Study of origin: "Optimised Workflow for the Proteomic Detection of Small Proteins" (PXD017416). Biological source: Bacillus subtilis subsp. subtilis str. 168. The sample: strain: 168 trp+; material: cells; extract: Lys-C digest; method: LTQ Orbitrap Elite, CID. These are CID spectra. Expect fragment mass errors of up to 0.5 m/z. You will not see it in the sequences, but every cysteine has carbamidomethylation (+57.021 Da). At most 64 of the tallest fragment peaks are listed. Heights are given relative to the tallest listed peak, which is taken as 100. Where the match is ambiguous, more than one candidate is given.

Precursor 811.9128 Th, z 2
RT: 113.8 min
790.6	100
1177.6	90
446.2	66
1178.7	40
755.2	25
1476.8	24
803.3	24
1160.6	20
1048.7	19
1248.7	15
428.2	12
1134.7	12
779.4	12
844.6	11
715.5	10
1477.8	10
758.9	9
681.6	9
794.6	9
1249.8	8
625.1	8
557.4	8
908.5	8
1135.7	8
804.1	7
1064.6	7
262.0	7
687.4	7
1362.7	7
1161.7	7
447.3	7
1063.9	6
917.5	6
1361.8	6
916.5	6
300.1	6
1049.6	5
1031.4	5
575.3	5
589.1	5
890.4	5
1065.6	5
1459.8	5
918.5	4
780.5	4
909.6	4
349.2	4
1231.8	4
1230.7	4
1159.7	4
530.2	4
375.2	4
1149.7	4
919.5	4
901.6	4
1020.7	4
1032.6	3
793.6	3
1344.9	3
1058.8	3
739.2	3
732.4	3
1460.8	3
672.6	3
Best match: [+43.0058]-AFIALREGFEPSDK
Probability correct: 90%
Modified residues: carbamylation on the N-terminus
Calculated monoisotopic mass: 1621.8100 Da
Error: +0.6 ppm
Intensity explained: 66%
Bond coverage: 11 of 13
Protein match: Acetyl-coenzyme A synthetase (acsA, P39062)
Protein's organism: Bacillus subtilis
Precursor neutral mass: 1621.811 Da
Residues the ladder does not order: F2-I3, S12-D13
Fragment ions:
790.6	100 ?
1177.6	90 y10
446.2	66 y4
1178.7	40 y10 M+1
755.2	25 y13^2
1476.8	24 b13
803.3	24 precursor-18^2
1160.6	20 b10-17 or y10-17
1048.7	19 b9
1248.7	15 y11
428.2	12 y4-18 or b4-18
1134.7	12 ?
779.4	12 y7
844.6	11 b7
715.5	10 b6
1477.8	10 b13 M+1
758.9	9 ?
681.6	9 y12^2 or b12^2
794.6	9 ?
1249.8	8 y11 M+1
625.1	8 y11^2
557.4	8 y5-18
908.5	8 y8
1135.7	8 ?
804.1	7 ?
1064.6	7 y9
262.0	7 ?
687.4	7 ?
1362.7	7 ?
1161.7	7 ?
447.3	7 y4 M+1
1063.9	6 ?
917.5	6 ?
1361.8	6 ?
916.5	6 ?
300.1	6 ?
1049.6	5 b9 M+1
1031.4	5 ?
575.3	5 y5
589.1	5 ?
890.4	5 y8-18
1065.6	5 y9 M+1
1459.8	5 b13-17
918.5	4 ?
780.5	4 y7 M+1
909.6	4 y8 M+1
349.2	4 y3
1231.8	4 ?
1230.7	4 y11-18
1159.7	4 ?
530.2	4 ?
375.2	4 b3
1149.7	4 a10
919.5	4 ?
901.6	4 b8
1020.7	4 a9
1032.6	3 ?
793.6	3 ?
1344.9	3 ?
1058.8	3 ?
739.2	3 ?
732.4	3 ?
1460.8	3 b13-17 M+1
672.6	3 ?